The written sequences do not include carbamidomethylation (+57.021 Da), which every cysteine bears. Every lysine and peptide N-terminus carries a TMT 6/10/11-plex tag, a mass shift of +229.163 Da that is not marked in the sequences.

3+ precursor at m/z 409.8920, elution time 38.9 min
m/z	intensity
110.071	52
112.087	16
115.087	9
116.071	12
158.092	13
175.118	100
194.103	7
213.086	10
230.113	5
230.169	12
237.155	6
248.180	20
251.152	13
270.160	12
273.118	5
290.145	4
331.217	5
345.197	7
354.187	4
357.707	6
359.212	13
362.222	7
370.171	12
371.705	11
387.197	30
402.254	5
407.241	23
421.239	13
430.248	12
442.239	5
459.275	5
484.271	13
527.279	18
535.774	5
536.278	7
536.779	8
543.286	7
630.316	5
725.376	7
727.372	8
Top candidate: DRPSGVPDR
Reliability: confident, 99%
Mods: only the fixed ones; Formula: C48[13C]4H87N16[15N]O17; Calculated monoisotopic mass: 1226.6570 Da; Mass error: -2.3 ppm; Bond coverage: 8 of 8; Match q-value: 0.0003; Precursor neutral mass: 1226.654 Da; Stretches of unproven order: none
Assignments: 112.087 = R-NH3 immonium | 158.092 = y1-NH3+ | 175.118 = y1+ | 194.103 = y3++ | 213.086 = internal PD | 230.169 = cleaved tag | 251.152 = b2++ | 273.118 = y2-NH3+ | 290.145 = y2+ | 345.197 = b1+ | 370.171 = y3-NH3+ | 371.705 = b5++ | 387.197 = y3+ | 421.239 = b6++ | 442.239 = y8++ | 484.271 = b2-NH3+ | 527.279 = b8++ | 543.286 = y5+ | 630.316 = y6+ | 725.376 = b5-NH3+ | 727.372 = y7+

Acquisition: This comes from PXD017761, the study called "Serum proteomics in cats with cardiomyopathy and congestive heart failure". Source species: Felis catus. Sample details: material: serum. The digesting enzyme was trypsin. Measurements were performed with Q Exactive as the instrument.